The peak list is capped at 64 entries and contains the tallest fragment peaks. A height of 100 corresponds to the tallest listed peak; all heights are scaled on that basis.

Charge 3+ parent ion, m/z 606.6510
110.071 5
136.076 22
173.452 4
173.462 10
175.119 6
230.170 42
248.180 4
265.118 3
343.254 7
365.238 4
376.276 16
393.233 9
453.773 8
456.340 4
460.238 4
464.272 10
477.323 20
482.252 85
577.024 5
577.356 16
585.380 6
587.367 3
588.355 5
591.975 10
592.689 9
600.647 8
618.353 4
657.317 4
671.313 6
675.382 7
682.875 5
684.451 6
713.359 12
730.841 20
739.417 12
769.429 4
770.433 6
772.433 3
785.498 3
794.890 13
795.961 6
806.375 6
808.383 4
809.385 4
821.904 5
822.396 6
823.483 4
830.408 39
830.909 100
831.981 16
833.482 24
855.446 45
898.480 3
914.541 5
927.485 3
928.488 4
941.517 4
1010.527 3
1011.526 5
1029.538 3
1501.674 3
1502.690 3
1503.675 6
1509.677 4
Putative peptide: (+229.16)-YALYDATYETK(+229.16) with a sodium ion in place of a proton (+21.982 Da); the site is not settled
Match confidence: good
Observed mass: 1816.931 Da
Labelled peaks: 482.252 y6++, 855.446 b5, 230.170 intact tag, 136.076 imm Y, 477.323 y2, 577.356 b3, 376.276 y1, 713.359 y10++, 464.272 b2, 393.233 b1, 600.647 p-H2O+++, 365.238 a1

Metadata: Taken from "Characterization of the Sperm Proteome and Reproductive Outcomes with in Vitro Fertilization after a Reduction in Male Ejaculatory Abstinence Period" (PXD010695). Sample species: Homo sapiens. Experimental condition: material: sperm from semen; clinical group: normal. Enzymatic digestion was performed using trypsin. Instrument = Orbitrap Fusion; fragmentation = HCD.